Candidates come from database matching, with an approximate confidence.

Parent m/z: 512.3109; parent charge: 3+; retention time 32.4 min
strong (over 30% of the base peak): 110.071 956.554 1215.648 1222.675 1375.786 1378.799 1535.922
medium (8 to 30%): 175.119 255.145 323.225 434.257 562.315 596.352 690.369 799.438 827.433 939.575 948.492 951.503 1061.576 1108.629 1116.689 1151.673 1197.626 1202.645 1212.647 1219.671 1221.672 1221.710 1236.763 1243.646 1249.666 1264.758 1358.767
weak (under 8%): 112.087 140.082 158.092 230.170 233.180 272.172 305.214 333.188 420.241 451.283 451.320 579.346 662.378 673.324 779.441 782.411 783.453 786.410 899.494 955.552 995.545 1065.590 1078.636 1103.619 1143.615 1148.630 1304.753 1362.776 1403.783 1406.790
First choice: (tmtpro)-DSK(tmtpro)PGGLPR, probable
Mods: a TMTpro tag on the N-terminus and a TMTpro tag on K3
Chemical formula: C55[13C]14H117N15[15N]4O19
Monoisotopic mass: 1533.9124 Da
Bonds covered: 4 of 8
Precursor neutral mass: 1533.911 Da
Marked peaks: 175.119 y1 +R | 272.172 y2 +P | 596.352 y6 | 420.241 b1 +(tmtpro)-D | 939.575 b3 +SK(tmtpro) | 158.092 y1-NH3 | 255.145 y2-NH3 | 112.087 R-NH3 immonium | 305.214 whole tag

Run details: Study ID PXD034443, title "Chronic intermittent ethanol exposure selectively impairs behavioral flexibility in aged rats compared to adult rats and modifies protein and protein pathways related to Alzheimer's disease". Organism of origin: Rattus norvegicus. Sample conditions: material: hippocampus; time: aged (70 weeks old at start); tmt mix: ethanol gavage and water gavage rats; fraction: 6. Protein cleavage by trypsin. Acquisition was done on Q Exactive HF.